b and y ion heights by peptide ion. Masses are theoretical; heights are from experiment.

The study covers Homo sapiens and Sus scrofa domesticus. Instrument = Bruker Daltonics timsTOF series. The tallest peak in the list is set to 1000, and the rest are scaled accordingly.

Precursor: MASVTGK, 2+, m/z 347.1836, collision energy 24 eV
- 305.182|258 y3
- 389.185|366 b4
- 404.250|258 y4
- 491.282|412 y5
- 562.320|1000 y6

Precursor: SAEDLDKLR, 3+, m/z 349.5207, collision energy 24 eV
- 208.653|1000 y3²⁺
- 288.203|314 y2
- 380.222|321 y6²⁺
- 416.298|541 y3
- 480.261|69 y8²⁺
- 531.325|975 y4
- 644.409|358 y5
- 759.436|453 y6
- 888.479|132 y7

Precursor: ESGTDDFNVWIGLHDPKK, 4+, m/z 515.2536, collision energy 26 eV
- 275.208|547 y2
- 312.677|583 y5²⁺
- 369.219|496 y6²⁺
- 372.261|1000 y3
- 397.730|619 y7²⁺
- 454.272|532 y8²⁺
- 487.287|525 y4
- 547.311|626 y9²⁺
- 596.846|712 y10²⁺
- 605.205|439 b6
- 624.346|266 y5
- 727.401|914 y12²⁺
- 737.430|295 y6
- 752.273|396 b7
- 794.452|662 y7
- 866.316|396 b8
- 892.400|403 b16²⁺
- 907.536|173 y8
- 1093.615|410 y9

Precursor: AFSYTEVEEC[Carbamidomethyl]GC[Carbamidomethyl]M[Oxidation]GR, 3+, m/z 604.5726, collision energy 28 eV
- 378.633|647 y6²⁺
- 469.208|529 b4
- 539.206|287 y4
- 557.210|1000 y9²⁺
- 596.228|831 y5
- 699.298|272 b6
- 756.259|882 y6
- 798.367|103 b7
- 885.301|559 y7
- 927.409|441 b8
- 1014.344|316 y8
- 1056.452|397 b9
- 1216.483|250 b10

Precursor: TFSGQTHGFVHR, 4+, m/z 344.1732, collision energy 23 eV
- 312.178|440 y2
- 376.701|991 y6²⁺
- 411.246|440 y3
- 427.225|385 y7²⁺
- 558.315|459 y4
- 563.281|954 y10²⁺
- 615.336|1000 y5
- 752.395|605 y6
- 853.443|550 y7

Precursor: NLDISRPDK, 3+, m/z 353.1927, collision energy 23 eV
- 262.140|727 y2
- 301.666|760 y5²⁺
- 350.193|975 b6²⁺
- 359.193|777 y3
- 415.722|281 y7²⁺
- 456.233|628 b8²⁺
- 456.245|405 b4
- 472.264|727 y8²⁺
- 515.294|661 y4
- 543.277|769 b5
- 602.326|1000 y5
- 715.410|405 y6
- 830.437|785 y7

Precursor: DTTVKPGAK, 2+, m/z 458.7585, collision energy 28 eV
- 217.082|601 b2
- 275.171|339 y3
- 372.224|1000 y4
- 500.319|929 y5
- 599.388|976 y6
- 700.435|458 y7

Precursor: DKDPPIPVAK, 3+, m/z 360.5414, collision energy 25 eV
- 207.639|579 y4²⁺
- 218.150|262 y2
- 359.156|297 b3
- 414.271|629 y4
- 456.209|1000 b4
- 527.355|124 y5
- 553.262|520 b5
- 624.408|183 y6

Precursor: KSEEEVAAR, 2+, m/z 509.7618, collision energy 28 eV
- 317.193|938 y3
- 545.304|438 y5
- 674.347|759 y6
- 803.389|402 y7
- 844.405|402 b8
- 890.421|1000 y8

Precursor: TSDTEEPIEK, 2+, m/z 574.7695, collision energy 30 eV
- 276.155|631 y2
- 304.114|708 b3
- 486.292|660 y4
- 615.335|505 y5
- 663.247|476 b6
- 744.377|485 y6
- 760.300|456 b7
- 845.425|835 y7
- 873.384|961 b8
- 960.452|1000 y8
- 1047.484|543 y9

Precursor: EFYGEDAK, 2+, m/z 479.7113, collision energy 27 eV
- 277.118|165 b2
- 333.177|418 y3
- 462.219|488 y4
- 519.241|1000 y5
- 682.304|329 y6
- 829.373|282 y7

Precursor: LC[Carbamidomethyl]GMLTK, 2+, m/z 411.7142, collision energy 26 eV
- 248.160|454 y2
- 331.143|342 b3
- 361.245|428 y3
- 462.184|520 b4
- 492.285|164 y4
- 549.307|1000 y5
- 709.337|401 y6

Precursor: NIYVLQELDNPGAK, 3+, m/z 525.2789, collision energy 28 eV
- 275.171|274 y3
- 372.224|212 y4
- 391.198|630 b3
- 486.267|284 y5
- 490.266|452 b4
- 601.294|351 y6
- 603.350|115 b5
- 714.378|284 y7
- 731.409|1000 b6
- 843.421|365 y8
- 860.451|317 b7
- 971.479|236 y9
- 1084.563|332 y10

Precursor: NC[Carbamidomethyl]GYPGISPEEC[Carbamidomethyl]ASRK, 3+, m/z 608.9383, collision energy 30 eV
- 275.081|581 b2
- 332.102|348 b3
- 488.729|768 y8²⁺
- 495.166|342 b4
- 588.788|452 y10²⁺
- 617.298|310 y11²⁺
- 649.240|445 b6
- 665.825|1000 y12²⁺
- 747.356|516 y13²⁺
- 750.356|426 y6
- 762.324|284 b7
- 775.867|465 y14²⁺
- 849.356|187 b8
- 879.399|271 y7
- 976.452|142 y8
- 1063.484|432 y9
- 1176.568|213 y10